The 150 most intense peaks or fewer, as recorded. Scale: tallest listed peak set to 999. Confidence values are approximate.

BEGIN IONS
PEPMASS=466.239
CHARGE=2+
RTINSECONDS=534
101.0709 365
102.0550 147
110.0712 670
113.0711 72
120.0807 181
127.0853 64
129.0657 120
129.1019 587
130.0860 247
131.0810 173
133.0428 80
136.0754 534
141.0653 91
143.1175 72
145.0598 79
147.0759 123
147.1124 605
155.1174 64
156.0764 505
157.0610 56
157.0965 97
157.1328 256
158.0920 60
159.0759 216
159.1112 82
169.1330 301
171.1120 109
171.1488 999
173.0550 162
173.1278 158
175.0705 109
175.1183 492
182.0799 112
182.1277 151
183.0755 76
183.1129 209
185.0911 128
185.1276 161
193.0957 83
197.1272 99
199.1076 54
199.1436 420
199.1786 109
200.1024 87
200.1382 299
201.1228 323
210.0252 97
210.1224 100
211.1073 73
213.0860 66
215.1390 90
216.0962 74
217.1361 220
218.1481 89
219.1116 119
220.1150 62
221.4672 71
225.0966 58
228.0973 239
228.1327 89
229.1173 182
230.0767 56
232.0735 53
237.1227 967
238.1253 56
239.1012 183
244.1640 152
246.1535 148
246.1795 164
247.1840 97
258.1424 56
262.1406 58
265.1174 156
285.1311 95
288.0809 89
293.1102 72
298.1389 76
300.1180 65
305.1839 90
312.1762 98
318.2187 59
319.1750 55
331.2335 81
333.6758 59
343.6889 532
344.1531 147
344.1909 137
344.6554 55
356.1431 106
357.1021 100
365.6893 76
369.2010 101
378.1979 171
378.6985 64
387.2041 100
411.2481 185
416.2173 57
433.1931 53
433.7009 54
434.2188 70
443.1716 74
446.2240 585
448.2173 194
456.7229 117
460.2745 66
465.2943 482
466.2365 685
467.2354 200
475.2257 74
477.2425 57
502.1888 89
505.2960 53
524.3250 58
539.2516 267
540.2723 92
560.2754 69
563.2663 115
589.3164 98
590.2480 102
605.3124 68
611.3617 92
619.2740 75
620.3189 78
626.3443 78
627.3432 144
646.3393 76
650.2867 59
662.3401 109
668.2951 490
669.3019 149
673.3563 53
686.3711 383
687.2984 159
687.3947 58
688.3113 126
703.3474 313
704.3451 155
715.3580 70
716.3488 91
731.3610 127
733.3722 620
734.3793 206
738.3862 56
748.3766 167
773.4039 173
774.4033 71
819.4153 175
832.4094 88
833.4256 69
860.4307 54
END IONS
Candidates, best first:
  ASSPEEIAK	near certain
Formula: C39H66N10O16 | Intensity explained: 23% | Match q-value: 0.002 | Measured neutral mass: 930.463 Da | Peptide ends: one end was not made by the enzyme | Order not fixed by the main ion series: none
Matched peaks: 466.2365 prec++ | 147.1124 y_1+ | 129.1019 y_1-H2O+ | 343.6889 y_6++ | 686.3711 y_6+ | 201.1228 y_2-NH3+ | 200.1382 y_2-H2O+ | 130.0860 y_1-NH3+ | 228.0973 b_3-H2O+ | 159.0759 b_2+ | 773.4039 y_7+ | 131.0810 a_2+ | 378.1979 y_7-H2O++ | 102.0550 immonium E | 344.1909 y_6++ 13C | 387.2041 y_7++ | 589.3164 y_5+ | 141.0653 b_2-H2O+ | 218.1481 y_2+ | 331.2335 y_3+ | 774.4033 y_7+ 13C | 460.2745 y_4+ | 378.6985 y_7-H2O++ 13C | 860.4307 y_8+

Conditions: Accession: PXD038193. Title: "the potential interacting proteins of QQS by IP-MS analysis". Source species: Arabidopsis thaliana. Conditions of this sample: material: anthers; time: flower stage 12-15; genotype: wild type; extract: anti-FLAG immunoprecipitation. Digestion protease: trypsin. Instrument used: LTQ. Fragmentation used: HCD.